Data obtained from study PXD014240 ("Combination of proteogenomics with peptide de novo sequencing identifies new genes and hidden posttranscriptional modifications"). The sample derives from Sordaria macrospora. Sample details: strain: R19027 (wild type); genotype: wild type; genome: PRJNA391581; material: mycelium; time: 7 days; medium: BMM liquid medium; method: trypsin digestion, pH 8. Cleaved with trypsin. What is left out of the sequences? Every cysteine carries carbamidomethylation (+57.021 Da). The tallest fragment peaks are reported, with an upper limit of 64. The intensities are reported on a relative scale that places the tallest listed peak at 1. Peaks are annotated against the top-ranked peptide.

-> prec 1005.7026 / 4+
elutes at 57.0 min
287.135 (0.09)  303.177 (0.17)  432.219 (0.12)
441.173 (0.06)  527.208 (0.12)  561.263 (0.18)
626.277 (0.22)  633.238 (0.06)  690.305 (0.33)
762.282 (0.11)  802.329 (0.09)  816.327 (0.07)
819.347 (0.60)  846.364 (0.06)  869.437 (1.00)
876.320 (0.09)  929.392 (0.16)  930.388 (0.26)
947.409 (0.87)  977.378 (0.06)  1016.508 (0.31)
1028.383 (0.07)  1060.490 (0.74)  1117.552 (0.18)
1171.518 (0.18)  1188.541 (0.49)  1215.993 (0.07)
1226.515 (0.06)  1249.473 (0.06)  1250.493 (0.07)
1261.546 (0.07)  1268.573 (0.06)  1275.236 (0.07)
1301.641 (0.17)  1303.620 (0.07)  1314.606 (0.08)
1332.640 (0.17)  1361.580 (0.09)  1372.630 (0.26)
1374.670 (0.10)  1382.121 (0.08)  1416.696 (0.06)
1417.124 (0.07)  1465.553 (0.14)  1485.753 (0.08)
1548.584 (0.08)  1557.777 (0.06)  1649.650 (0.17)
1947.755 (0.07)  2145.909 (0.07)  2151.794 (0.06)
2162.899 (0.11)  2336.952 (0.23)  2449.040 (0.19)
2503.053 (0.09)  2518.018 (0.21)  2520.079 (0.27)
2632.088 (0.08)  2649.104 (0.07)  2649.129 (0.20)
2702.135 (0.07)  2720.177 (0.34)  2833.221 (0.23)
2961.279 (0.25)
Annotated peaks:
- 303.177: y2 +QR
- 432.219: y3 +E
- 561.263: y4 +E
- 690.305: y5 +E
- 819.347: y6 +E
- 947.409: y7 +Q
- 1060.490: y8 +L
- 1188.541: y9 +Q
- 1301.641: y10 +L
- 1485.753: y12 +LA
- 1372.630: y23++
- 287.135: b3 +AQS
- 930.388: b9
- 802.329: y6-NH3
- 929.392: y7-H2O
- 1171.518: y9-NH3
- 441.173: b5-H2O
- 2518.018: b24-NH3
- 2702.135: b26-NH3
Candidate: AQSGDVQEDASTSPSHEQEDHDLALALQLQEEEEQR (probable)
Modified residues: none; Formula: C163H255N49O70; Cleavages seen: 13 of 35; Protein's organism: Sordaria macrospora; Observed mass: 4018.781 Da